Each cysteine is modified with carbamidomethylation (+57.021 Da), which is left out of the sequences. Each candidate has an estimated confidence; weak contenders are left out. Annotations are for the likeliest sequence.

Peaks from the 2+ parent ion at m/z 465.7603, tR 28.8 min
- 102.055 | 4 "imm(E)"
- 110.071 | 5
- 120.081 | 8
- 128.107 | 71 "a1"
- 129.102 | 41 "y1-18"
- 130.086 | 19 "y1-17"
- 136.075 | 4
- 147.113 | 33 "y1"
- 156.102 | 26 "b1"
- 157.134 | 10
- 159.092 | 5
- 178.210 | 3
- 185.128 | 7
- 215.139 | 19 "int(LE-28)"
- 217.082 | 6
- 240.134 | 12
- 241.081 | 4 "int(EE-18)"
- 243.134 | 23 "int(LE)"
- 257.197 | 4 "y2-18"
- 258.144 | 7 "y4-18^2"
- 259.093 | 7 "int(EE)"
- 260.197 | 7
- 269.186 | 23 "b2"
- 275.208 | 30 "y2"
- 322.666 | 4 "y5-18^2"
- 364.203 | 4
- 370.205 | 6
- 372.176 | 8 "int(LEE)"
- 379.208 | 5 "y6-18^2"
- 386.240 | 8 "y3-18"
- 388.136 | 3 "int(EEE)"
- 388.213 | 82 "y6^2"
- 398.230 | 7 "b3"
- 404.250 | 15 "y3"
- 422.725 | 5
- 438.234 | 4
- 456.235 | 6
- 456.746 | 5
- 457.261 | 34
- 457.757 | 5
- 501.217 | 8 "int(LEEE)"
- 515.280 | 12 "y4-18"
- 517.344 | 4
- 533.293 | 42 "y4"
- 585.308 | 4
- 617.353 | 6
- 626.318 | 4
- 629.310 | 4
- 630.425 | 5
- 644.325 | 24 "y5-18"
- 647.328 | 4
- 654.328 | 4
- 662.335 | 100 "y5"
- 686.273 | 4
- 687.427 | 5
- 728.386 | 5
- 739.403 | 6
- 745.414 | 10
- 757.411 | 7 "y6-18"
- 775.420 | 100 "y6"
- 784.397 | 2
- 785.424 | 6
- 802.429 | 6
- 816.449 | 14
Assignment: (ac)-LLEEEKK, probability 0.80; alternatively (ac)-IIEEEKK, probability 0.05

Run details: Sample details: run type: standard; material: synthetic tryptic peptide pool. Data were collected with HCD fragmentation on Orbitrap Fusion ETD. Material: synthetic peptides.